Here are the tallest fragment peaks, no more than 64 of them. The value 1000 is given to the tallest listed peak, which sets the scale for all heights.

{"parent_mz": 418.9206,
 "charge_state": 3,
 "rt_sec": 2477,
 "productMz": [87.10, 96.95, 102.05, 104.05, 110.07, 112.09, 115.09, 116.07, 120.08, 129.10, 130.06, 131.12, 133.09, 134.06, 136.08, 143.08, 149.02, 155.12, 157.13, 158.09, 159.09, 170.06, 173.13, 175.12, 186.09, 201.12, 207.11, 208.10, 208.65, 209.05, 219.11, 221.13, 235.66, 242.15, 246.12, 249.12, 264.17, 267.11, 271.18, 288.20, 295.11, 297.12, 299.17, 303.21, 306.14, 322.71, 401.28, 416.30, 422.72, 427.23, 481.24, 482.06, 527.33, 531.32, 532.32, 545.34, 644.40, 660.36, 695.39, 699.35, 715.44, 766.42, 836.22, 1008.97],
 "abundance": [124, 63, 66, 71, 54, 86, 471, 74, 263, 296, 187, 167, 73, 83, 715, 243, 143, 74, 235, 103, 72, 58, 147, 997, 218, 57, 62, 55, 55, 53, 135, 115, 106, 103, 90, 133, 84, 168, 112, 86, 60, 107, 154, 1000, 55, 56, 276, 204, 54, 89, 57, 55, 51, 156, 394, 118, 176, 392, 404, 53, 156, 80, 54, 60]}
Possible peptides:
1. LQANLAIIDKR | 0.98
PTMs: none; Monoisotopic mass: 1253.7456 Da; Intensity explained: 29%; Measured neutral mass: 1253.740 Da; Order taken from the database: L1-Q2, A3-N4, I8-D9
Fragment ions:
| m/z | ion |
|---|---|
| 112.09 | imm R-NH3 |
| 158.09 | y1-NH3+ |
| 175.12 | y1+ |
| 242.15 | b2+ |
| 299.17 | int(ANL) |
| 303.21 | y2+ |
| 322.71 | y5++ |
| 427.23 | b4+ |
| 531.32 | y4+ |
| 644.40 | y5+ |
| 715.44 | y6+ |
Likely interfering peptide: AAYMLIR, charge 2, m/z 419.23; its peaks: b2+ 143.08, y2+ 288.20, b3+ 306.14, y3+ 401.28, y4+ 532.32, y5+ 695.39, y6+ 766.42

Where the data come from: The sample material stems from Nitrospira moscoviensis. Recorded for this sample: run type: fraction series; strain: M-1; genome: NZ_CP011801.1; material: cells; medium: NOB mineral salts medium with nitrite; setting: membrane bioreactor, steady state; extract: soluble protein fraction, high pH reversed-phase fractionated; fraction: high pH fraction 5. enzyme=trypsin. Spectra were acquired on Q Exactive.